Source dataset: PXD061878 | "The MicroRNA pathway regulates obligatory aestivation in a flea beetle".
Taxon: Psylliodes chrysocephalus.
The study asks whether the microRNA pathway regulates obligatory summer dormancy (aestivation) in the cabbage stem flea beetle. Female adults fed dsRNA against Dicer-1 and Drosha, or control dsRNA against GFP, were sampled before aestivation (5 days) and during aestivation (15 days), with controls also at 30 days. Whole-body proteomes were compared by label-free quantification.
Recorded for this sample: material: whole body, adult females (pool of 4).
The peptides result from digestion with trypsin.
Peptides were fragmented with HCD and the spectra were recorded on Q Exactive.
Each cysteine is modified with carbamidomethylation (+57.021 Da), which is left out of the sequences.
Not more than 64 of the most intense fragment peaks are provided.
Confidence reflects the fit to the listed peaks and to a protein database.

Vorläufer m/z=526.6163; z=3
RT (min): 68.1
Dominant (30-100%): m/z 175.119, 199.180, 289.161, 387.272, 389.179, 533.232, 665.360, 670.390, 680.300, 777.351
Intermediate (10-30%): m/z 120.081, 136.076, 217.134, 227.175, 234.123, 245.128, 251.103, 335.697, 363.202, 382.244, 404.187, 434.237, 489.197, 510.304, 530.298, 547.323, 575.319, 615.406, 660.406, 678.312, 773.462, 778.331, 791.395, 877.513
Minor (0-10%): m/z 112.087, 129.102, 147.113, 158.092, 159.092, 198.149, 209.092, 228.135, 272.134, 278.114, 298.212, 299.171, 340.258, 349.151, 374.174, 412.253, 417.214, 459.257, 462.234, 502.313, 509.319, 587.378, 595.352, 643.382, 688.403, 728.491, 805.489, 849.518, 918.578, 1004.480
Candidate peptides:
#1 LLLAYGGIPFEDNR - confident
Molecular formula: C73H112N18O21
Calculated monoisotopic mass: 1576.8249 Da
Precursor mass error: +1.3 ppm
Bonds covered: 10 of 13
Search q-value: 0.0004
Taxon: Psylliodes chrysocephalus
Peak assignments:
  389.179 y6^2
  777.351 y6
  680.300 y5
  289.161 y2
  175.119 y1
  670.390 b7-H2O
  533.232 y4
  199.180 a2
  217.134 internal-PF-CO
  227.175 b2
  120.081 imm F
  136.076 imm Y
  660.406 a7
  245.128 internal-PF
  404.187 y3
  489.197 internal-PFED
  688.403 b7
  228.135 internal-GGI
  278.114 internal-YGG
  1004.480 y9
  158.092 y1-NH3
  349.151 internal-AYGG
  340.258 b3
  272.134 y2-NH3
  112.087 imm R-NH3
  298.212 internal-LLA
  374.174 internal-PFE